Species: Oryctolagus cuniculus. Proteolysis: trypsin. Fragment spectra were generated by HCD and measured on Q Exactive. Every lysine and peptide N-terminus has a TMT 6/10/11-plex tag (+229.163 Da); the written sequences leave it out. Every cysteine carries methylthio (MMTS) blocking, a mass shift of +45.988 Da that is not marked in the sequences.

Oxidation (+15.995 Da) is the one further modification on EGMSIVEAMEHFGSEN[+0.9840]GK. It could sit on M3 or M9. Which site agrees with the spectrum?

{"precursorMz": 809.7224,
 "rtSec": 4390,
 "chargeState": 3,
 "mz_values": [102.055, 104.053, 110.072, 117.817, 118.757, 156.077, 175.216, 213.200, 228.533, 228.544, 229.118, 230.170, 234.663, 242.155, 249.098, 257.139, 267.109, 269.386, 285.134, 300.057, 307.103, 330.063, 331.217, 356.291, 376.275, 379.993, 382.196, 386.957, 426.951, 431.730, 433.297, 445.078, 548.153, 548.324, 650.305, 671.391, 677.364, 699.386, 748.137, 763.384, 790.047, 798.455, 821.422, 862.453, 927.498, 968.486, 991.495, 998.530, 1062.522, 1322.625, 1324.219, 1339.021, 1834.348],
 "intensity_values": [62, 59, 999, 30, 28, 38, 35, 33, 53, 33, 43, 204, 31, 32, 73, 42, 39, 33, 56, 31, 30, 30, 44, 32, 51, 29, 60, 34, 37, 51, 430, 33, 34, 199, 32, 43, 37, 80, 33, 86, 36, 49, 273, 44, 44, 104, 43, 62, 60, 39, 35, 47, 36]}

Judged by b5 at 763.384, b6 at 862.453 and b7 at 991.495, the fit is to M3 and not to M9. The location is M3: EGM[+15.9949]SIVEAMEHFGSEN[+0.9840]GK.

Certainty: very strong, 99%
Explained peaks:
* 102.055 = imm(E)
* 104.053 = imm(M)
* 110.072 = imm(H)
* 229.118 = int VE
* 230.170 = cleaved tag
* 249.098 = int EH-18
* 257.139 = int HF-28
* 267.109 = int EH
* 285.134 = int HF
* 331.217 = a1
* 376.275 = y1
* 433.297 = y2
* 548.324 = y3
* 650.305 = b4
* 677.364 = y4
* 699.386 = b5-64
* 763.384 = b5
* 798.455 = b6-64
* 821.422 = y6
* 862.453 = b6
* 927.498 = b7-64
* 968.486 = y7
* 991.495 = b7
* 998.530 = b8-64
* 1322.625 = b10